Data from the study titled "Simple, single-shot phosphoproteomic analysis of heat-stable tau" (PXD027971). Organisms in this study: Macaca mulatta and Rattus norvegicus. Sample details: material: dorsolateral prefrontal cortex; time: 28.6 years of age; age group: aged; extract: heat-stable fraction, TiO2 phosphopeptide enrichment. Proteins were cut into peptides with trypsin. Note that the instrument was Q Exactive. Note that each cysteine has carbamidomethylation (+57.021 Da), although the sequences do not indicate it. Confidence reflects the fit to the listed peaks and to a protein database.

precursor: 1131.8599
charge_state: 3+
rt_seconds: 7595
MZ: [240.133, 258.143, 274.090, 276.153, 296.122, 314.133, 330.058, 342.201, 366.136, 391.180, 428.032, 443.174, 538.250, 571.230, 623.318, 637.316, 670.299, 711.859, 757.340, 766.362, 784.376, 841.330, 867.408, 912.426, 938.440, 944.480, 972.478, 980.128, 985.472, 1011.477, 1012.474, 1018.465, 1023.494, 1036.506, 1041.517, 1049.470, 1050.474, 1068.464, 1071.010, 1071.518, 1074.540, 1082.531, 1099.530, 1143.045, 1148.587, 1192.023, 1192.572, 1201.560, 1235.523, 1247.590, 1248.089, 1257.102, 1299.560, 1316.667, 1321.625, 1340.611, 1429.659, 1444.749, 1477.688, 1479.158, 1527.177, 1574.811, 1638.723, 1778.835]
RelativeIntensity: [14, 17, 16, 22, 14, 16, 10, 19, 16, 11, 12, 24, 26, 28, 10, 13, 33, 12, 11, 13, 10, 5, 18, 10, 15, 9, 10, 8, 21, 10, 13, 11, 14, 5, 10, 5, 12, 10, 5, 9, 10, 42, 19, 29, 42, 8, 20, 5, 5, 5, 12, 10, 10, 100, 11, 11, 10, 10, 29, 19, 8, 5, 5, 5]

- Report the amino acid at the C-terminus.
  K, that is, lysine.

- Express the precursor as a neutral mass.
  3392.558 Da, which is the difference m/z − 1.00728 multiplied by 3.

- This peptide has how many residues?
  31 residues long.

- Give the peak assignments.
  y2 +EK = 276.153, y3 +D = 391.180, y4 +F = 538.250, y5 +V = 637.316, y6 +E = 766.362, y7 +T = 867.408, y8 +A = 938.440, y10 +PL = 1148.587, y12 +PA = 1316.667, y13 +K = 1444.749, y18++ = 972.478, y19++ +Q = 1036.506, y22++ +SGS[Phospho] = 1192.023, b3 +VEL = 342.201, b7 = 784.376, b8 +Q = 912.426, y2-H2O = 258.143, y20-H3PO4++ = 1071.010, y21-H3PO4++ = 1099.530, y22-H3PO4++ = 1143.045, y23-H3PO4++ = 1192.572, y28-H3PO4++ = 1477.688, y30-H2O++ = 1638.723, PSE-H2O internal = 296.122, PSE internal = 314.133, PSEE internal = 443.174, PSEEQ internal = 571.230, PSEEQV internal = 670.299, y20-H3PO4++ iso1 = 1071.518

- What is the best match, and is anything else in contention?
  VELPSEEQVSGS[Phospho]QGPSEEKPAPLATEVFDEK (confidence 0.90)

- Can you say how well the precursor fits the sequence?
  Calc. m/z 1131.8589, error +0.9 ppm.

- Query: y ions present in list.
  y2, y3, y4, y5, y6, y7, y8, y10, y12, y13, y18, y19 and y22.

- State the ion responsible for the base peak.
  m/z 1316.667, ion y12, the last 12 residues (PAPLATEVFDEK), charge 1+.